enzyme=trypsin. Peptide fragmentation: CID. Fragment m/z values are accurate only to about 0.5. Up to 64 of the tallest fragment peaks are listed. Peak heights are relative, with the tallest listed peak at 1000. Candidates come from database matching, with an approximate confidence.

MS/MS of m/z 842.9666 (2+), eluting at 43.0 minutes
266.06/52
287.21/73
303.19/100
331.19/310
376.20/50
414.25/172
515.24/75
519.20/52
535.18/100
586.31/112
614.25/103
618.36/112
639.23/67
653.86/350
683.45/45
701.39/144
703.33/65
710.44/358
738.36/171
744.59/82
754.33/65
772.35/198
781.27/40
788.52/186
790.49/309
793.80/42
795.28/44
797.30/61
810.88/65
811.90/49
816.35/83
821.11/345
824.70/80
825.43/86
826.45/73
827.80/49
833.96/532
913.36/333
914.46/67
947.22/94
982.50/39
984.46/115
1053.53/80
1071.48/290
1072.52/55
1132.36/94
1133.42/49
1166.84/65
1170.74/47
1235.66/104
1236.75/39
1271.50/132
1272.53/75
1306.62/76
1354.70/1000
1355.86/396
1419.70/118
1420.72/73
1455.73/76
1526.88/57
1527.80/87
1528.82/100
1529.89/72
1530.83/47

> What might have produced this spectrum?
(+229.16)-TPSVSAPLALSC(+57.02)PR 0.99

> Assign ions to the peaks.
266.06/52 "?"
287.21/73 "?"
303.19/100 "a1"
331.19/310 "b1"
376.20/50 "?"
414.25/172 "?"
515.24/75 "b3"
519.20/52 "y4"
535.18/100 "?"
586.31/112 "a4"
614.25/103 "b4"
618.36/112 "?"
639.23/67 "?"
653.86/350 "?"
683.45/45 "b5-H2O"
701.39/144 "b5"
703.33/65 "y6"
710.44/358 "?"
738.36/171 "?"
744.59/82 "?"
754.33/65 "b6-H2O"
772.35/198 "b6"
781.27/40 "?"
788.52/186 "?"
790.49/309 "?"
793.80/42 "?"
795.28/44 "?"
797.30/61 "?"
810.88/65 "?"
811.90/49 "?"
816.35/83 "y7"
821.11/345 "?"
824.70/80 "?"
825.43/86 "?"
826.45/73 "?"
827.80/49 "?"
833.96/532 "precursor-H2O++"
913.36/333 "y8"
914.46/67 "y8 M+1"
947.22/94 "?"
982.50/39 "b8"
984.46/115 "y9"
1053.53/80 "b9"
1071.48/290 "y10"
1072.52/55 "y10 M+1"
1132.36/94 "?"
1133.42/49 "?"
1166.84/65 "?"
1170.74/47 "?"
1235.66/104 "b11-H2O"
1236.75/39 "b11-H2O M+1"
1271.50/132 "?"
1272.53/75 "?"
1306.62/76 "?"
1354.70/1000 "y13"
1355.86/396 "y13 M+1"
1419.70/118 "?"
1420.72/73 "?"
1455.73/76 "?"
1526.88/57 "?"
1527.80/87 "?"
1528.82/100 "?"
1529.89/72 "?"
1530.83/47 "?"

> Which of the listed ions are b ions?
b1, b3, b4, b5, b6, b8 and b9.